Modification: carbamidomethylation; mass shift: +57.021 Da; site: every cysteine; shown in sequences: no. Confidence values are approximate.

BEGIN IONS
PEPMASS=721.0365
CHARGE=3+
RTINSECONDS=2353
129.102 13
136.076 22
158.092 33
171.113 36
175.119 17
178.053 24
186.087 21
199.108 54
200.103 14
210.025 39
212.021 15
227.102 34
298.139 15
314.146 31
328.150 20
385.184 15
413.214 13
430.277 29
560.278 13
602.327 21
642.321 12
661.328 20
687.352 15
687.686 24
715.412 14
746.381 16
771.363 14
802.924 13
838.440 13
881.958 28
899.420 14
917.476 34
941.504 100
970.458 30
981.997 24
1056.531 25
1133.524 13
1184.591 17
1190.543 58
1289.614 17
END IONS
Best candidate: TPEASAIGLHQDPELGDAALR [0.99]
Modified residues: none | Chemical formula: C92H149N27O33 | Species: Homo sapiens
Peaks accounted for: 158.09 y1-NH3+ | 171.11 a2+ | 175.12 y1+ | 199.11 b2+ | 227.10 int. PE | 298.14 int. PEA | 328.15 b3+ | 430.28 y4+ | 602.33 y6+ | 661.33 y12++ | 687.35 y20+++ | 687.69 y20+++ M+1 | 715.41 y7+ | 746.38 y14++ | 802.92 y15++ | 838.44 y16++ | 881.96 y17++ | 917.48 y18++ | 941.50 y9+ | 982.00 y19++ | 1056.53 y10+ | 1184.59 y11+
Probably mixed in: NAQAIEDMVGYAQETQHEK/3 at m/z 721.33, with 186.09 b2+ | 314.15 b3+ | 385.18 b4+ | 413.21 y3+ | 642.32 y5+ | 771.36 y6+ | 899.42 y7+ | 970.46 y8+ | 1133.52 y9+ | 1190.54 y10+ | 1289.61 y11+

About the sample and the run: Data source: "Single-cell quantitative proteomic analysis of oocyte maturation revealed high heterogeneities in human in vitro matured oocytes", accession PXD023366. The sample was prepared from Homo sapiens. Conditions of this sample: material: oocyte (single cell); time: germinal vesicle stage; treatment: none (immature). Protein cleavage by trypsin. These are HCD spectra acquired on Q Exactive HF.